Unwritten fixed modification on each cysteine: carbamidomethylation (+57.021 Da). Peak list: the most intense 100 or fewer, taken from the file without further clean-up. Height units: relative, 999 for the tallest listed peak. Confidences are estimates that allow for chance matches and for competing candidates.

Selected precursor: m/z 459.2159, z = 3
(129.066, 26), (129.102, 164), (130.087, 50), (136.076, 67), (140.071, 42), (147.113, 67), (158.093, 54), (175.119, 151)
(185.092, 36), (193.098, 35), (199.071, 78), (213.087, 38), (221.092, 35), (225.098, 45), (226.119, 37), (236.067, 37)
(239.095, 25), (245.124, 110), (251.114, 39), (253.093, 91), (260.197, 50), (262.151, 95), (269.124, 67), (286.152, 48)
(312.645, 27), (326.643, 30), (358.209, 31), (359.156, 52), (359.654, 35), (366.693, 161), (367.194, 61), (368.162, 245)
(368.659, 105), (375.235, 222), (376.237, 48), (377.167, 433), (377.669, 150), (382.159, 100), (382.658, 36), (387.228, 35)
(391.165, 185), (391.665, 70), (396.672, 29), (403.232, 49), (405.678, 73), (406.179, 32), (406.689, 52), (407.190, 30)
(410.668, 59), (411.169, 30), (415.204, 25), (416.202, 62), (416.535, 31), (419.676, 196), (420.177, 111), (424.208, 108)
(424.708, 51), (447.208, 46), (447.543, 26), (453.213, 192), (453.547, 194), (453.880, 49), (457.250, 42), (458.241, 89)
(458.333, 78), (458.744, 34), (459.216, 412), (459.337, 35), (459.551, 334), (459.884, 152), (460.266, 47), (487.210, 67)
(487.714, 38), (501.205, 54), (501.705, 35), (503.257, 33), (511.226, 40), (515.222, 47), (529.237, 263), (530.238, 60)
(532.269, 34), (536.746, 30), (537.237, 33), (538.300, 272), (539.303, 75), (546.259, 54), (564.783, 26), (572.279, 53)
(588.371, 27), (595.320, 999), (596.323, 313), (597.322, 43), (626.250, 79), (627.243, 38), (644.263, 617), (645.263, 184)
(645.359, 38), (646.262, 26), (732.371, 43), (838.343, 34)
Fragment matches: y1 +R at 175.119, y2 +S at 262.151, y3 +I at 375.235, y4 +Y at 538.300, y5 +G at 595.320, y6(2+) +H at 366.693, y7(2+) +D at 424.208, y10(3+) +RQD at 416.202, b2 +ER at 286.152, b4 +QD at 529.237, b5 +D at 644.263, b6(2+) +H at 391.165, b7 +G at 838.343, b7(2+) at 419.676, b8(2+) +Y at 501.205, y1-NH3 at 158.093, y2-NH3 at 245.124, y3-NH3 at 358.209, y7-H2O(2+) at 415.204, y9-H2O(2+) at 536.746, y9-NH3(2+) at 537.237, b2-NH3 at 269.124, b4-H2O at 511.226, b5-H2O at 626.250, b5-NH3 at 627.243, b6-H2O(2+) at 382.159, b7-H2O(2+) at 410.668, precursor-H2O(3+) at 453.213, precursor(3+) at 459.216, int(GY-CO) at 193.098, int(GY) at 221.092, int(DH-CO) at 225.098, int(DH) at 253.093, int(RQDD) at 515.222, immonium Y at 136.076, y6(2+) iso1 at 367.194, y3 iso1 at 376.237, b6-H2O(2+) iso1 at 382.658, b6(2+) iso1 at 391.665, b7-H2O(2+) iso1 at 411.169, y10(3+) iso1 at 416.535, b7(2+) iso1 at 420.177, y7(2+) iso1 at 424.708, precursor-H2O(3+) iso1 at 453.547, precursor-H2O(3+) iso2 at 453.880, precursor(3+) iso1 at 459.551, precursor(3+) iso2 at 459.884, b8(2+) iso1 at 501.705, b4 iso1 at 530.238, y4 iso1 at 539.303, y5 iso1 at 596.323, y5 iso2 at 597.322, b5 iso1 at 645.263, b5 iso2 at 646.262
Ranked matches:
#1 ERQDDHGYISR (99%)
Formula: C56H86N20O21
Monoisotopic mass: 1374.6276 Da
Precursor error: -1.3 ppm
Protein match: Alpha-crystallin A chain (CRYAA, P02489)
Location: 102-112

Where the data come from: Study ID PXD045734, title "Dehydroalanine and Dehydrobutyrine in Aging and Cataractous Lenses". The analysed material came from Homo sapiens. Conditions of this sample: material: lens fiber cells; extract: urea-insoluble fraction. Proteins were digested with trypsin. The measurements used Q Exactive as the mass spectrometer and HCD for fragmentation.